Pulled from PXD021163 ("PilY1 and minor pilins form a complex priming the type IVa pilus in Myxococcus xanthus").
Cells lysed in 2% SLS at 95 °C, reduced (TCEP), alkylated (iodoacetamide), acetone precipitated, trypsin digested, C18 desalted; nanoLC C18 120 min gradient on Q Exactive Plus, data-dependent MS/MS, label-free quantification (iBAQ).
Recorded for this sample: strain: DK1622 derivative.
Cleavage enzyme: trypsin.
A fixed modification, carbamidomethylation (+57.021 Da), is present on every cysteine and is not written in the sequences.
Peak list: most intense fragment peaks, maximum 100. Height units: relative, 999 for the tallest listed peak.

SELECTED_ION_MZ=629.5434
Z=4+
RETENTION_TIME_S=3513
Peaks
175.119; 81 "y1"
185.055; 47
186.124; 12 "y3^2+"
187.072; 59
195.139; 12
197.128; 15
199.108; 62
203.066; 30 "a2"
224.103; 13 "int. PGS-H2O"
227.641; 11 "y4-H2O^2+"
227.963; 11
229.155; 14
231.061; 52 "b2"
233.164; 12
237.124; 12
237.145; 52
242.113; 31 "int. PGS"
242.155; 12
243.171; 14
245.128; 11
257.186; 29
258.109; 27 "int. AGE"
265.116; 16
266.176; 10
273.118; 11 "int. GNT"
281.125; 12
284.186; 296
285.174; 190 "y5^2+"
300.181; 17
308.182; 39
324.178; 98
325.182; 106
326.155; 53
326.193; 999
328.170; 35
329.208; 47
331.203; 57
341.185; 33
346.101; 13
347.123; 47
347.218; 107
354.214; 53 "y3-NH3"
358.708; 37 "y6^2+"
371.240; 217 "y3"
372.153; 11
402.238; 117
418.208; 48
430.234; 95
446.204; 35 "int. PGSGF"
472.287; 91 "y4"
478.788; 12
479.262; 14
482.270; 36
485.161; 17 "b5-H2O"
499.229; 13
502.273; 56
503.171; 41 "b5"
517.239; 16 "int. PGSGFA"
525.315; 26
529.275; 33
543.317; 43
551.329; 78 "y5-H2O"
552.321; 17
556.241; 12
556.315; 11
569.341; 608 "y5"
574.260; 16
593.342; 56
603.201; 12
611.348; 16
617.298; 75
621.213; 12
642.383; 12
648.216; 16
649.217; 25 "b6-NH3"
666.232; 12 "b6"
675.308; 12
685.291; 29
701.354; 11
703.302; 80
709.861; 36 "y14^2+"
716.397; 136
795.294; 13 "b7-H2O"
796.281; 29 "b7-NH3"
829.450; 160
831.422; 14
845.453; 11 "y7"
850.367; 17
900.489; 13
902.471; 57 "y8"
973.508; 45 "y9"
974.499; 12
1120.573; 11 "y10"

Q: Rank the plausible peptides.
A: DDGNTYFLGNPGSGFAGEFPTPVR, confident, 99%

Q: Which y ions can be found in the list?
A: y1, y3, y4, y5, y6, y7, y8, y9, y10 and y14.

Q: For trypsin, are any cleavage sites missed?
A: Count: 0.

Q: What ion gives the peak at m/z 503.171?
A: At m/z 503.171 the ion is b5, which denotes the first 5 residues (DDGNT), charge 1+.